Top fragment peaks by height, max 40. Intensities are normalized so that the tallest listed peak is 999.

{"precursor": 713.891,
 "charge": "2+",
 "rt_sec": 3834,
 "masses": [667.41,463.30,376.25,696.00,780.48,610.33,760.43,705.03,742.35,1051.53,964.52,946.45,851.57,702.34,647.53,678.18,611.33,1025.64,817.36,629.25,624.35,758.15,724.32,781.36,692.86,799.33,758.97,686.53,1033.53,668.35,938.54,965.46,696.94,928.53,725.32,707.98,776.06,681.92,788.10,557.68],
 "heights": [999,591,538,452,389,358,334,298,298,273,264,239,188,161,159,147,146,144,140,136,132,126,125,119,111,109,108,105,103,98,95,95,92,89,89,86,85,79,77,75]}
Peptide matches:
1) ASTAASSALGFSK(+229.16)	firm
Modifications: a TMT 6/10/11-plex tag on K13
Elemental formula: C59[13C]4H104N15[15N]O21
Share of listed intensity explained: 72%
Organism: Homo sapiens
Precursor neutral mass: 1425.767 Da
Residues whose order the peaks leave open: A1-A5
Assignments: 376.25 is y1+, 463.30 is y2+, 610.33 is y3+, 667.41 is y4+, 780.48 is y5+, 851.57 is y6+, 938.54 is y7+, 1025.64 is y8+, 760.43 is b9+, 817.36 is b10+, 964.52 is b11+, 1051.53 is b12+, 629.25 is b8-H2O+, 742.35 is b9-H2O+, 799.33 is b10-H2O+, 946.45 is b11-H2O+, 1033.53 is b12-H2O+, 705.03 is parent-H2O++, 611.33 is y3+ iso1, 668.35 is y4+ iso1, 781.36 is y5+ iso1, 965.46 is b11+ iso1

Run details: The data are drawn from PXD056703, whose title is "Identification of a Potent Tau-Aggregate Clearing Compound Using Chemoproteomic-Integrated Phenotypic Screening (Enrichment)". Species sampled: Homo sapiens. Chemoproteomic target identification for a tau-aggregate clearing compound: SH-SY5Y cells were treated with photoaffinity/alkyne probe compounds with or without excess competitor compound, and probe-labelled proteins were enriched and quantified by TMT multiplexing. The study aims to find the protein targets (e.g. ER thioredoxin-domain proteins) that mediate tau aggregate clearance. Sample details: strain: SH-SY5Y; material: cell lysate; extract: streptavidin enrichment of probe-labelled proteins. The proteins were cleaved with trypsin. Measured on Orbitrap Fusion Lumos (CID). MS2 resolution: low (0.5 m/z tolerance).